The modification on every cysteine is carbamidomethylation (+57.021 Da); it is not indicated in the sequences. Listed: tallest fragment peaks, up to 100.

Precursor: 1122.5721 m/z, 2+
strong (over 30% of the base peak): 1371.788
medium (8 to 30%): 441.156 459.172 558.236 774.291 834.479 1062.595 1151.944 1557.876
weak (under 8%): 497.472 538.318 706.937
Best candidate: EDVDVEGEPIVLDPYATVVGK
How sure: 0.90
Elemental formula: C100H158N22O36 | Monoisotopic mass: 2243.1209 Da | Bond coverage: 6 of 20 | Observed mass: 2243.130 Da | Stretches of unproven order: E1-D4, G7-E8, P9-V11, L12-D13, P14-K21
Ion assignments: 441.156 b4-H2O, 459.172 b4, 558.236 b5, 834.479 y8, 1062.595 y10, 1371.788 y13, 1557.876 y15

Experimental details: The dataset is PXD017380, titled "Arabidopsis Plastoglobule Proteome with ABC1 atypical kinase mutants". Sample source (organism): Arabidopsis thaliana. Experimental condition: strain: Col-0; time: 2.5 weeks growth; medium: soil, 16 hour photoperiod. Enzymatic digestion was performed using trypsin. Source instrument: Q Exactive.